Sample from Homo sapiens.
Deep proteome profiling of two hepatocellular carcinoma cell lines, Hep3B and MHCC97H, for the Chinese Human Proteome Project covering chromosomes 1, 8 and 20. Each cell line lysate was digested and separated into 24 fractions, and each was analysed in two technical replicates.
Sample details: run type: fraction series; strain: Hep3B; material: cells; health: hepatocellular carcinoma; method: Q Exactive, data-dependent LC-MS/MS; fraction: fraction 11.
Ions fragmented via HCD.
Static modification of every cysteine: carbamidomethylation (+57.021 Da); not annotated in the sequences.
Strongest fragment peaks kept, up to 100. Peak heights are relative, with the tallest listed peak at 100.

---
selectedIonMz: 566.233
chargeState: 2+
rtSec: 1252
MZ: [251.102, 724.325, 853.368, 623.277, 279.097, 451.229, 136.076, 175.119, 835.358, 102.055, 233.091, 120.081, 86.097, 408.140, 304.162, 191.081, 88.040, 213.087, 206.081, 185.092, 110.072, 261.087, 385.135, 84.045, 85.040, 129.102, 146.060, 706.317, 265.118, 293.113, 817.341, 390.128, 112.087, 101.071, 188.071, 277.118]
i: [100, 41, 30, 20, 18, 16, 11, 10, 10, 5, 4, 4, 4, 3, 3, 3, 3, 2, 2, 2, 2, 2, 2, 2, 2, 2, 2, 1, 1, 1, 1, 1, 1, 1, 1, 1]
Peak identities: imm(E-H2O) = 84.05; a1 = 88.04; imm(E) = 102.06; imm(R-NH3) = 112.09; imm(F) = 120.08; imm(Y) = 136.08; y1 = 175.12; a2 = 251.10; b2-H2O = 261.09; YE-CO internal = 265.12; FE internal = 277.12; b2 = 279.10; YE internal = 293.11; y2 = 304.16; b3-H2O = 390.13; b3 = 408.14; y3 = 451.23; y5 = 623.28; y6-H2O = 706.32; y6 = 724.33; y7-H2O = 835.36; y7 = 853.37
Suggested sequence: DYETGDFER
Posterior probability: 0.99
Modified residues: none | Elemental formula: C48H66N12O20 | Backbone bonds with an ion: 6 of 8 | Protein: Platelet-activating factor acetylhydrolase IB subunit beta (PAFAH1B1, P43034) | Location: 136-144 | Protein's organism: Homo sapiens | Observed mass: 1130.451 Da